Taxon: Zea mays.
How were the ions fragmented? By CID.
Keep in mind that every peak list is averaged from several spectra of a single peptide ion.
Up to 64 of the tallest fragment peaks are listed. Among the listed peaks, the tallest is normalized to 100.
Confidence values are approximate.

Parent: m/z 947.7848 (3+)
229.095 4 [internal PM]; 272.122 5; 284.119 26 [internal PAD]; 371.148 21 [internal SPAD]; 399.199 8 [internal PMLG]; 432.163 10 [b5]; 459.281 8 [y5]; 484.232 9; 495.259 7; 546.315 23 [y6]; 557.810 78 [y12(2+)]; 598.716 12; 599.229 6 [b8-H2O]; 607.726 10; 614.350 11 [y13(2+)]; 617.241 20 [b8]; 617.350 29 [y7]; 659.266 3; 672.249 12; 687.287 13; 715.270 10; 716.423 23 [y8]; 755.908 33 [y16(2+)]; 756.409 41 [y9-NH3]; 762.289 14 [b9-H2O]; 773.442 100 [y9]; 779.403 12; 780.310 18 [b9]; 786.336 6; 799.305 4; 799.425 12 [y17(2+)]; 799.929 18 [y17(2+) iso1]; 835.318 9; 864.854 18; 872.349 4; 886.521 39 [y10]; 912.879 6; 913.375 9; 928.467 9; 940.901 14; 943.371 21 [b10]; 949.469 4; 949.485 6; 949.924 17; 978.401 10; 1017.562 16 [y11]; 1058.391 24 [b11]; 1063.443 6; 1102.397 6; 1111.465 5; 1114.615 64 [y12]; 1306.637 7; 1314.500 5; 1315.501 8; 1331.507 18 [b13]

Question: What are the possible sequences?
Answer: ASASDGGAYYDWSPADLPMLGVASIGAAK
Estimated probability: 99%
Runners-up: nothing close

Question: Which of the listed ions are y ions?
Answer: y5, y6, y7, y8, y9, y10, y11, y12, y13, y16 and y17.

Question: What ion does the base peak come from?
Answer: The peak at m/z 773.442 is the ion y9, which here means the last 9 residues (GVASIGAAK), charge 1+.